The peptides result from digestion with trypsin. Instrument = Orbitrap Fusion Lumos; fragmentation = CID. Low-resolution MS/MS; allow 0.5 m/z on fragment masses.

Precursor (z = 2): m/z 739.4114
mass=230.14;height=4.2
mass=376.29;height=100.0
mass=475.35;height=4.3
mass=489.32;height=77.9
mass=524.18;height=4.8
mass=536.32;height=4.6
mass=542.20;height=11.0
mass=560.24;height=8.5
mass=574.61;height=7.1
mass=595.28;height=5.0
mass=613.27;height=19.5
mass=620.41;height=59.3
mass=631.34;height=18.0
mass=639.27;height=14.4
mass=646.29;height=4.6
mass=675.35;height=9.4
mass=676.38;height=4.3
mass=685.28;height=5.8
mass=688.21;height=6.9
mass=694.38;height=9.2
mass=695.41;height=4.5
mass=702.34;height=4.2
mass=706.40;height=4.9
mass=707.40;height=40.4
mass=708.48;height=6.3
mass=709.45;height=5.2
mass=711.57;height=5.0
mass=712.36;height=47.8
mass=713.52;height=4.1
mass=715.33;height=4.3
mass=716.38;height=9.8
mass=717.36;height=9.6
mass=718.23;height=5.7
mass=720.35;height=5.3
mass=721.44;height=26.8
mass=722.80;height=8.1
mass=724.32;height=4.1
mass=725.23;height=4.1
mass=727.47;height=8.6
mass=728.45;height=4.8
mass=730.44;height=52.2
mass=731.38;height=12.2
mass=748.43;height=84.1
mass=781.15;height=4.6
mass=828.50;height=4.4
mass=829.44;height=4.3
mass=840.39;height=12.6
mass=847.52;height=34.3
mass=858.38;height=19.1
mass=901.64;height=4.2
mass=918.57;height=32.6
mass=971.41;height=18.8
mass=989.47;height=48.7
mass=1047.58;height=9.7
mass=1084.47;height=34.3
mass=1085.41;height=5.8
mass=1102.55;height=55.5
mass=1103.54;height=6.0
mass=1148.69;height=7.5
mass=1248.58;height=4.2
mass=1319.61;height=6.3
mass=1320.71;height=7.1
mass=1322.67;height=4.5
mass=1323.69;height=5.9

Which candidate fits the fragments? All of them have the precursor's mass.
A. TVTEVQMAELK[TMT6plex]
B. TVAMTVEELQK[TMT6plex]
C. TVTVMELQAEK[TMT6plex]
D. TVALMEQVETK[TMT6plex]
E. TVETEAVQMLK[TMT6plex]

TVETEAVQMLK[TMT6plex] (E).

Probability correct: 0.99
Annotated peaks:
376.29  y1+
489.32  y2+
620.41  y3+
748.43  y4+
847.52  y5+
918.57  y6+
1047.58  y7+
1148.69  y8+
639.27  y9++
560.24  b5+
631.34  b6+
858.38  b8+
989.47  b9+
1102.55  b10+
901.64  y6-NH3+
542.20  b5-H2O+
613.27  b6-H2O+
712.36  b7-H2O+
840.39  b8-H2O+
971.41  b9-H2O+
1084.47  b10-H2O+
702.34  a7+
713.52  b7-H2O+ 13C
1085.41  b10-H2O+ 13C
1103.54  b10+ 13C